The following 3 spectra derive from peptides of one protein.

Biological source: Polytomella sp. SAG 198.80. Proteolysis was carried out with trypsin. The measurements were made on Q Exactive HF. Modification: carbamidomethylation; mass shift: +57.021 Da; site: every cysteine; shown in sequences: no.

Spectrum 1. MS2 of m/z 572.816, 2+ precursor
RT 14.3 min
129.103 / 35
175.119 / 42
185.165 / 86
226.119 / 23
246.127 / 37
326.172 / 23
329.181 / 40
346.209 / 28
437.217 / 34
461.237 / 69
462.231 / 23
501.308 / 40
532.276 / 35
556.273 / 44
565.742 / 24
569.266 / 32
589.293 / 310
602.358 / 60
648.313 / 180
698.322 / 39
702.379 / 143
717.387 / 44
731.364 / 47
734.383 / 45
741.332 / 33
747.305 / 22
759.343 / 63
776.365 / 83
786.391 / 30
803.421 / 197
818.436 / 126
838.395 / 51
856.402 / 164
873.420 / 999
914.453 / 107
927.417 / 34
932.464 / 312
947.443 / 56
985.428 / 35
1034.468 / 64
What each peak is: 346.209 y3 +QAK, 461.237 y4 +D, 532.276 y5 +A, 589.293 y6 +G, 702.379 y7 +L, 803.421 y8 +T, 932.464 y9 +E, 129.103 y1-H2O, 329.181 y3-NH3, 786.391 y8-NH3, 914.453 y9-H2O, 185.165 a2
Top hit: VLETLGADQAK
Posterior probability: 99%

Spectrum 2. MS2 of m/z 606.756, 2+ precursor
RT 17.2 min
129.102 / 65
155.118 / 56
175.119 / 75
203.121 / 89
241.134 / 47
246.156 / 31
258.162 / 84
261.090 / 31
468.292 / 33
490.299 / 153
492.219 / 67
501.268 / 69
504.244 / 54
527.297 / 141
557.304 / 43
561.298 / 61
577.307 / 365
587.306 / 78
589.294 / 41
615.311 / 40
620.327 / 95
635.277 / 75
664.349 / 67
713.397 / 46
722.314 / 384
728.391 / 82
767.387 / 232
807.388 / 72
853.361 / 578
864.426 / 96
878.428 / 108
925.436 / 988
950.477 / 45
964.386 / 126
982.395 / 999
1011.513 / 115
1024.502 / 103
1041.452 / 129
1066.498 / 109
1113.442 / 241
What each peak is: 175.119 y1 +R, 246.156 y2 +A, 504.244 y4 +EE, 635.277 y5 +M, 722.314 y6 +S, 853.361 y7 +M, 982.395 y8 +E, 1113.442 y9 +M, 964.386 y8-H2O, 203.121 a2, 261.090 internal-ME
Top hit: VMEMSMEEAR
Posterior probability: 99%

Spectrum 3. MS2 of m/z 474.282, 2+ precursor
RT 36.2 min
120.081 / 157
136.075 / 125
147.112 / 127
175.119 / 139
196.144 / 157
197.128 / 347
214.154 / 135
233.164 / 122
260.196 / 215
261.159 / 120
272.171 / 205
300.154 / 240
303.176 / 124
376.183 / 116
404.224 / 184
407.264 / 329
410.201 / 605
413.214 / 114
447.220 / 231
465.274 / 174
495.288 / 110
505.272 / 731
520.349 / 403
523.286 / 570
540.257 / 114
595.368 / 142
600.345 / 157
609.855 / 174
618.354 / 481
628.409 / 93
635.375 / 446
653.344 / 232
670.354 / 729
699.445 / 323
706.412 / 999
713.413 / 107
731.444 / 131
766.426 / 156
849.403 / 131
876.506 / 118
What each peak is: 147.112 y1 +K, 260.196 y2 +L, 407.264 y3 +F, 520.349 y4 +I, 635.375 y5 +D, 706.412 y6 +A, 618.354 y5-NH3, 410.201 b4-H2O, 523.286 b5-H2O, 670.354 b6-H2O, 214.154 a2, 465.274 prec-H2O²⁺, 233.164 internal-IF-CO, 261.159 internal-IF, 300.154 internal-IAD, 447.220 internal-ADIF, 120.081 immonium F
Top hit: QIADIFLK
Posterior probability: 99%

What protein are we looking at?
Clp R domain-containing protein (PPAR00522_LOCUS14104, A0A7S0V3A7, Polytomella parva).

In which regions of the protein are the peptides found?
VMEMSMEEAR (114-123), VLETLGADQAK (150-160), QIADIFLK (770-777).

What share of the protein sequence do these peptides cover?
The peptides include 29 of the 872 residues of the protein (3%).